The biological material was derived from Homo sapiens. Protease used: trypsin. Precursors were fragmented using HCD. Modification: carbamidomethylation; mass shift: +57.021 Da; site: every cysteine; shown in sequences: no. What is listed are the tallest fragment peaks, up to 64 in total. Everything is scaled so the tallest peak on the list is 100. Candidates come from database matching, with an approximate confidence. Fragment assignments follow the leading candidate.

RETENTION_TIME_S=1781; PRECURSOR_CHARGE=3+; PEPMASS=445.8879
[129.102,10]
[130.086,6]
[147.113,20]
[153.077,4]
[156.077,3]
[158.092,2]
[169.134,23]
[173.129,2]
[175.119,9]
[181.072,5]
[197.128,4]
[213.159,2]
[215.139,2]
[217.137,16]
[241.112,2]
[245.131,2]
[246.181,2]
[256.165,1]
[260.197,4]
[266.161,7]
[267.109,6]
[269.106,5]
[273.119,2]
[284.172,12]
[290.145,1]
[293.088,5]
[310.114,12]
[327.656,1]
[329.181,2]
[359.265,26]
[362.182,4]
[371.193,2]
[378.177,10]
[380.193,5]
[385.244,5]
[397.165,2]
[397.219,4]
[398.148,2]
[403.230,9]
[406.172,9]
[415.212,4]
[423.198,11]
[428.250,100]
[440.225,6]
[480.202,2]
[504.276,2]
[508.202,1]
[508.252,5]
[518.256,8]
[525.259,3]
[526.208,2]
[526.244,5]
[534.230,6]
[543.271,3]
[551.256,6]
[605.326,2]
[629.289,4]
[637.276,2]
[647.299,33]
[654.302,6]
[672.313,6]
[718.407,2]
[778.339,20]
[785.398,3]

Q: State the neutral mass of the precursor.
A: Neutral mass: 1334.642 Da; formula: (m/z − 1.00728) × 3.

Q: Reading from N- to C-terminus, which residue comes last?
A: K (lysine).

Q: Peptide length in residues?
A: It has 10 residues.

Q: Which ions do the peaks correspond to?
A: 147.113 = y1+; 284.172 = y2+; 415.212 = y3+; 543.271 = y4+; 672.313 = y5+; 785.398 = y6+; 181.072 = b1+; 310.114 = b2+; 423.198 = b3+; 551.256 = b4+; 129.102 = y1-H2O+; 130.086 = y1-NH3+; 266.161 = y2-H2O+; 525.259 = y4-H2O+; 526.244 = y4-NH3+; 654.302 = y5-H2O+; 327.656 = y5-H2O++; 534.230 = b4-NH3+; 153.077 = a1+; 371.193 = ELQ internal; 397.165 = QMH internal; 526.208 = EQMH internal

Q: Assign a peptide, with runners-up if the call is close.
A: [Carbamyl]-HELQLEQMHK
Confidence: secure

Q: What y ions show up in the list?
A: y1, y2, y3, y4, y5 and y6.

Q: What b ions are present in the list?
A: b1, b2, b3 and b4.

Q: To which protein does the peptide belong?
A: Serine/threonine-protein kinase 10 (STK10, O94804), residues 587 to 596.